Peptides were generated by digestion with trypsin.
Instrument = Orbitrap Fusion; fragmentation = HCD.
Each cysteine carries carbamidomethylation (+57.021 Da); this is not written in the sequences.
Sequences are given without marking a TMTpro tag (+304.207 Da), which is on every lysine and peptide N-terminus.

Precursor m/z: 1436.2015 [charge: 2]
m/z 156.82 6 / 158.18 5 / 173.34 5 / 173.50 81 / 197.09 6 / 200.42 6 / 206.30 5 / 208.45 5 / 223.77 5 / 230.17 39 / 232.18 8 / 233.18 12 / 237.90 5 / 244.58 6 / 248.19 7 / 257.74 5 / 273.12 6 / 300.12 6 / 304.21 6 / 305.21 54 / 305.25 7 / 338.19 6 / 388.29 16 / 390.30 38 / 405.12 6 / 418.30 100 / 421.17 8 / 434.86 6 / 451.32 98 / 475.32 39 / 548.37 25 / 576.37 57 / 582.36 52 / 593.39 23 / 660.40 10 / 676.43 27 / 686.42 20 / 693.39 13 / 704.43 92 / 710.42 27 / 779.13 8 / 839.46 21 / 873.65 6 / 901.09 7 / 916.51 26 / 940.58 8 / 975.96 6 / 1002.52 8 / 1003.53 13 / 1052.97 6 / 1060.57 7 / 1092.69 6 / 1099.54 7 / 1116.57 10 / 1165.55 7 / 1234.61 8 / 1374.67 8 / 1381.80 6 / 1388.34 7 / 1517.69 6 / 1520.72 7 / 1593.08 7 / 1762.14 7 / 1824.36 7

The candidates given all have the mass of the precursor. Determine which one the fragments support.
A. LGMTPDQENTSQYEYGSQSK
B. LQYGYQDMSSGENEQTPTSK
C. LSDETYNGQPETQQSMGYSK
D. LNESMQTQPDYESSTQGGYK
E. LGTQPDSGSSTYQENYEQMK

E, that is, LGTQPDSGSSTYQENYEQMK. How many b and y ions match? 3 for A, 2 for B, 2 for C, 2 for D and 14 for E.

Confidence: 99%
What each peak is: internal PDS (300.12), cleaved tag (305.21), a(1) (390.30), b(1) (418.30), internal YQE (421.17), y(1) (451.32), b(2) (475.32), a(3) (548.37), b(3) (576.37), y(2) (582.36), a(4) (676.43), b(4)-H2O (686.42), y(3)-NH3 (693.39), b(4) (704.43), y(3) (710.42), y(4) (839.46), b(6) (916.51), y(5) (1002.52), b(7) (1003.53), b(8) (1060.57), y(6)-NH3 (1099.54), y(6) (1116.57), b(10) (1234.61)